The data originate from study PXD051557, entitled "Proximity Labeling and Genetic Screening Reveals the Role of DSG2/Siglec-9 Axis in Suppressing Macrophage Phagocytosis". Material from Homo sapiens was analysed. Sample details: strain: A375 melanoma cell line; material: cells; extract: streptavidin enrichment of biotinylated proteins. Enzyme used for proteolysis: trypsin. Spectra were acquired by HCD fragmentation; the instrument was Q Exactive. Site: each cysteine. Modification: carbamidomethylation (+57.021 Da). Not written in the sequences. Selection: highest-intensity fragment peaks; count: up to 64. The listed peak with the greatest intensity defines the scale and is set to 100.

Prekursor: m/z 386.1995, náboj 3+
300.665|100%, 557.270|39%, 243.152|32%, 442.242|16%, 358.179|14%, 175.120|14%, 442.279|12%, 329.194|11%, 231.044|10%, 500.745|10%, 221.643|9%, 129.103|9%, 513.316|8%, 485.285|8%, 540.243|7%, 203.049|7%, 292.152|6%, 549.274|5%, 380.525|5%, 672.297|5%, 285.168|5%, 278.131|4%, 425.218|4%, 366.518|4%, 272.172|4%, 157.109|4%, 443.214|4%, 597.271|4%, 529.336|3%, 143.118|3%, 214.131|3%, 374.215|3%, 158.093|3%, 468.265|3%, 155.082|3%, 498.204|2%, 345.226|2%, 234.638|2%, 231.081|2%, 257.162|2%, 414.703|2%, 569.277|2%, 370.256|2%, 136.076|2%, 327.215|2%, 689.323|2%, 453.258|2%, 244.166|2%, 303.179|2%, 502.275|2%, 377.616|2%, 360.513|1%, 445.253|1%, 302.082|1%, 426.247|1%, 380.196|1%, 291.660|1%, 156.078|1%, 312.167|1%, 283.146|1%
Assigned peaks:
175.12,y1 +R
272.17,y2 +P
329.19,y3 +G
243.15,y4^2 +R
300.67,y5^2 +D
358.18,y6^2 +D
500.75,y9^2 +GLD
214.13,b2 +RG
327.22,b3 +L
442.24,b4 +D
557.27,b5 +D
672.30,b6 +D
414.70,b7^2 +R
443.21,b8^2 +G
157.11,y1-H2O
158.09,y1-NH3
312.17,y3-NH3
468.27,y4-NH3
234.64,y4-NH3^2
291.66,y5-H2O^2
292.15,y5-NH3^2
425.22,b4-NH3
540.24,b5-NH3
380.20,precursor-H2O^3
380.53,precursor-NH3^3
155.08,internal GP
Match: RGLDDDRGPR 99%
PTMs: none
Error: +1.9 ppm
Intensity explained: 70%
Backbone bonds with an ion: 9 of 9
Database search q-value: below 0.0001
Protein: Eukaryotic translation initiation factor 3 subunit A (EIF3A, Q14152)
Position in protein: 1071-1080
Taxon: Homo sapiens
Precursor neutral mass: 1155.577 Da
Residues the ladder does not order: none